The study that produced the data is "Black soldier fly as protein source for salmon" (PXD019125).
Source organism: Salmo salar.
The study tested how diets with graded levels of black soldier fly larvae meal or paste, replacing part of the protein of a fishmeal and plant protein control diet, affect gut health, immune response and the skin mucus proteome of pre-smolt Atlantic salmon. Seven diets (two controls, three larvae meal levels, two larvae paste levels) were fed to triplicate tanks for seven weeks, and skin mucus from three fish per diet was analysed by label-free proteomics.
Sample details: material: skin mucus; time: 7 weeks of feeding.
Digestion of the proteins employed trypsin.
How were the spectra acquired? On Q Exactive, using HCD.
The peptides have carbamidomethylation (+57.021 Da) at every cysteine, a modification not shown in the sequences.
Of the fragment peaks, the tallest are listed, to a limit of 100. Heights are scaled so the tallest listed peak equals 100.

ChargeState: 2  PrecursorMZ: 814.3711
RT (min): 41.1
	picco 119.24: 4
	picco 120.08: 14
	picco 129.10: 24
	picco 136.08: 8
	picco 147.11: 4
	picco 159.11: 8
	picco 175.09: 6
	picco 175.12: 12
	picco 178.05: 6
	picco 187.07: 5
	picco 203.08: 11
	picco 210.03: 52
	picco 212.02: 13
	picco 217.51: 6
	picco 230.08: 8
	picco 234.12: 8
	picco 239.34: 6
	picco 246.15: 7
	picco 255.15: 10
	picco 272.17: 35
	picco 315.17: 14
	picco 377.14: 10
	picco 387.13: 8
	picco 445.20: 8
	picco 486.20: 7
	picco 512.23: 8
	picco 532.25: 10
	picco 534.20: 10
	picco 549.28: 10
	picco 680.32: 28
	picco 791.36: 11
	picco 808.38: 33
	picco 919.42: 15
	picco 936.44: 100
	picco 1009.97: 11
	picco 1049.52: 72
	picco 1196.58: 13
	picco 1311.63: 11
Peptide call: MADNFIQQMNYPR (confidence 99%)
Precursor error: -0.4 ppm
Explained intensity: 63%
Protein match: Macrophage-capping protein (LOC106608675, A0A1S3SD32)
Location: 325-337
Protein's organism: Salmo salar
Observed mass: 1626.728 Da
Residues the ladder does not order: M1-A2, D3-N4, N10-Y11
Annotated peaks: {"175.12": "y1", "272.17": "y2", "549.28": "y4", "680.32": "y5", "808.38": "y6", "936.44": "y7", "1049.52": "y8", "1196.58": "y9", "203.08": "b2", "255.15": "y2-NH3", "532.25": "y4-NH3", "791.36": "y6-NH3", "175.09": "a2", "187.07": "int(AD)", "230.08": "int(DN)", "377.14": "int(DNF)", "120.08": "F immonium", "136.08": "Y immonium"}